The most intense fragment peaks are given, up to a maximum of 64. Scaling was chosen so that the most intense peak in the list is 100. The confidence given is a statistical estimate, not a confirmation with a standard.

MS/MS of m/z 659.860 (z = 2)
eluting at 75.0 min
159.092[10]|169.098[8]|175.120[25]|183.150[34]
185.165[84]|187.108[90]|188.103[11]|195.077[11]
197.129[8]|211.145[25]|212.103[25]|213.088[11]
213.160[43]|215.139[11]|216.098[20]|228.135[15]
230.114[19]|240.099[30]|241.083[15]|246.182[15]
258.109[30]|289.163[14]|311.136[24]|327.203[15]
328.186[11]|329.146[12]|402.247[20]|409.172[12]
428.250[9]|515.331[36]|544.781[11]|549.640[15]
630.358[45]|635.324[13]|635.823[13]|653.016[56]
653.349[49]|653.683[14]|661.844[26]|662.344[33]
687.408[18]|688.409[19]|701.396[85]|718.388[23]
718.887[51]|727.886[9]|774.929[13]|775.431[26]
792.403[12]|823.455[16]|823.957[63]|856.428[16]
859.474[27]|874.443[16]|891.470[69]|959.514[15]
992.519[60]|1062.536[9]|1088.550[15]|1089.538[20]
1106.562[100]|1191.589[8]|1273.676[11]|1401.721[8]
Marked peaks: 175.120 y(1)+, 289.163 y(2)+, 402.247 y(3)+, 515.331 y(4)+, 630.358 y(5)+, 701.396 y(6)+, 891.470 y(7)+, 992.519 y(8)+, 1106.562 y(9)+, 213.160 b(2)+, 327.203 b(3)+, 428.250 b(4)+, 874.443 y(7)-NH3+, 1088.550 y(9)-H2O+, 1089.538 y(9)-NH3+, 544.781 y(9)-H2O++, 185.165 a(2)+, 188.103 NT-CO internal, 216.098 NT internal, 228.135 LN internal, 159.092 immonium W
Peptide candidates:
* VLNTW[+3.9949]ADIINR [0.90]
Modified residues: oxidation to kynurenine on W5 | Explained intensity: 43% | Backbone bonds with an ion: 9 of 10 | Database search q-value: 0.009 | From protein: Photosystem II protein D1 (psbA, P07753) | Residues: 313-323 | Organism: Chlamydomonas reinhardtii

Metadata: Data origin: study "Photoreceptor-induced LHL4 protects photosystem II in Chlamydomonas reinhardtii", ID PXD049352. This sample is of Chlamydomonas reinhardtii origin. Proteins were proteolysed with trypsin. Data acquired on Orbitrap Exploris 480.